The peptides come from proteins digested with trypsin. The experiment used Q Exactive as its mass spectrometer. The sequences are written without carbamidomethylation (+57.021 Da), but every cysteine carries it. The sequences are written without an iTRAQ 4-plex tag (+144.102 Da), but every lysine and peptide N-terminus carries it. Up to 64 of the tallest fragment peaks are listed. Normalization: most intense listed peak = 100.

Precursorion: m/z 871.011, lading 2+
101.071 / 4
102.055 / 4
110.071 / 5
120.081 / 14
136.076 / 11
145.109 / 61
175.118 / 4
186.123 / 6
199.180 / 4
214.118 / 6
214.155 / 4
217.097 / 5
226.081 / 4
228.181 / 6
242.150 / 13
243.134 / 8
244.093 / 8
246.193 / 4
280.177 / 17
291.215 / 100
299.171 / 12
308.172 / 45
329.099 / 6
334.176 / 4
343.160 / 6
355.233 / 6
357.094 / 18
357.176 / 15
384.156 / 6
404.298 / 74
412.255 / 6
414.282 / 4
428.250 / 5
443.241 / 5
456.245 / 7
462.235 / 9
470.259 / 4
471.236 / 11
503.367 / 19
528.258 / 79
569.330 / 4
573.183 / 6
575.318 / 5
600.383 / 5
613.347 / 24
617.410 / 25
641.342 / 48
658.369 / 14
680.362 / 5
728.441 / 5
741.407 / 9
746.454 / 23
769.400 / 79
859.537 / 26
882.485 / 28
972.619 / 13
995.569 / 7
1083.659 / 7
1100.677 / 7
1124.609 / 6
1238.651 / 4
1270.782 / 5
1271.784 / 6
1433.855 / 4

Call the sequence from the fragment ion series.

The precursor ion at m/z 871.011 carries charge 2+, so its neutral mass is 1740.007 Da.

y ions: C-terminus first, starting mass water plus a proton (19.018):
y1 291.215: +272.197 = K(+144.10)
y2 404.298: +113.083 = L/I
y3 503.367: +99.069 = V
y4 617.410: +114.043 = N
y5 746.454: +129.044 = E
y6 859.537: +113.083 = L/I
y7 972.619: +113.082 = L/I
y8 1100.677: +128.058 = Q
y10 1270.782: +170.105 = possibly A + V, or G + L/I
y11 1433.855: +163.073 = Y
Remainder from the last y ion to MH+: 307.16 = Y with the terminal +144.10

Start at 1.007 (a proton) and follow the b series from the N-terminus:
b1 308.172: +307.165 = Y with the terminal +144.10
b2 471.236: +163.064 = Y
b3 528.258: +57.022 = G
b4 641.342: +113.084 = L/I
b5 769.400: +128.058 = Q
b6 882.485: +113.085 = L/I
b7 995.569: +113.084 = L/I
b8 1124.609: +129.040 = E
b9 1238.651: +114.042 = N
Step from the last b ion to MH+ less water: 484.35 = a stretch of undetermined residues

matched_peptide = YYGLQILENVIK; calculated_mass = 1740.007 Da. The masses do not tell L from I, so that choice is not read from the ladders.

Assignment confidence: 0.99
Interpreted peaks: imm(Q) 101.07 | imm(E) 102.06 | imm(Y) 136.08 | tag ion 145.11 | int. NV-CO 186.12 | int. NV 214.12 | int. LQ-CO 214.16 | int. EN-H2O 226.08 | int. LQ 242.15 | int. LE 243.13 | int. EN 244.09 | a(1) 280.18 | y(1) 291.22 | int. GLQ 299.17 | b(1) 308.17 | int. YGL 334.18 | int. ENV 343.16 | int. LQI 355.23 | int. LEN 357.18 | y(2) 404.30 | int. GLQI 412.26 | a(2) 443.24 | int. LENV 456.25 | int. YGLQ 462.24 | int. ILEN 470.26 | b(2) 471.24 | y(3) 503.37 | b(3) 528.26 | y(4)-NH3 600.38 | a(4) 613.35 | y(4) 617.41 | b(4) 641.34 | y(5)-H2O 728.44 | a(5) 741.41 | y(5) 746.45 | b(5) 769.40 | y(6) 859.54 | b(6) 882.49 | y(7) 972.62 | b(7) 995.57 | y(8)-NH3 1083.66 | y(8) 1100.68 | b(8) 1124.61 | b(9) 1238.65 | y(10) 1270.78 | y(10) iso1 1271.78 | y(11) 1433.86